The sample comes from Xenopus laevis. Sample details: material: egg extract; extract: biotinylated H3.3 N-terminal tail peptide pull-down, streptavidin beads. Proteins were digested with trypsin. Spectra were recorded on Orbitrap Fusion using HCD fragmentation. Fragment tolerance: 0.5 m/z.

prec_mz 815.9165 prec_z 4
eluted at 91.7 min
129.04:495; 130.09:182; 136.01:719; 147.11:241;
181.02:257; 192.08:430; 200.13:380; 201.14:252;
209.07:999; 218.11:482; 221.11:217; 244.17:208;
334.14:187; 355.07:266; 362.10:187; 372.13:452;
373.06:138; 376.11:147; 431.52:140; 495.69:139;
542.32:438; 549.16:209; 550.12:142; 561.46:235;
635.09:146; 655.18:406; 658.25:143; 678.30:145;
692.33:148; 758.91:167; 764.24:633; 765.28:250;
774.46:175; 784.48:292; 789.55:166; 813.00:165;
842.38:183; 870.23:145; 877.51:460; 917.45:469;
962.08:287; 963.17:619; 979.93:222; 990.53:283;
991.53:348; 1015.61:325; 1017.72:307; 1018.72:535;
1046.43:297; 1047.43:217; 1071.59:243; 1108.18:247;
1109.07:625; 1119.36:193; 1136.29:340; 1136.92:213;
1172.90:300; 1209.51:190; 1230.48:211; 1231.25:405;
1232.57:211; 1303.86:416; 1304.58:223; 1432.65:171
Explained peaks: {"y1 +K": 147.11, "y2 +A": 218.11, "y5 +ESD": 549.16, "y7 +SK": 764.24, "y9 +LL": 990.53, "y9²⁺": 495.69, "y10 +E": 1119.36, "y11 +L": 1232.57, "y13 +EA": 1432.65, "y15²⁺ +HL": 842.38, "y20²⁺": 1108.18, "y21²⁺ +E": 1172.90, "y22²⁺ +D": 1230.48, "b2 +AH": 209.07, "b3 +Y": 372.13, "b5 +GL": 542.32, "b6 +L": 655.18, "b8 +FD": 917.45, "b9 +E": 1046.43, "b10 +Y": 1209.51, "b17²⁺": 979.93, "b19²⁺ +AL": 1071.59, "b20²⁺ +E": 1136.29, "y1-H2O": 129.04, "y2-H2O": 200.13, "b7-H2O": 784.48, "a2": 181.02, "a7": 774.46, "y8 or y16²⁺": 877.51, "y23²⁺ or y12": 1303.86, "immonium Y": 136.01, "b3 13C": 373.06, "y7 13C": 765.28, "b9 13C": 1047.43}
Candidate: AHYGLLFDEYQGLAHLEALELLSKESDAK, probability 99%
PTMs: none
Elemental formula: C148H226N36O47
Monoisotopic mass: 3259.6401 Da
Precursor error: -1.0 ppm
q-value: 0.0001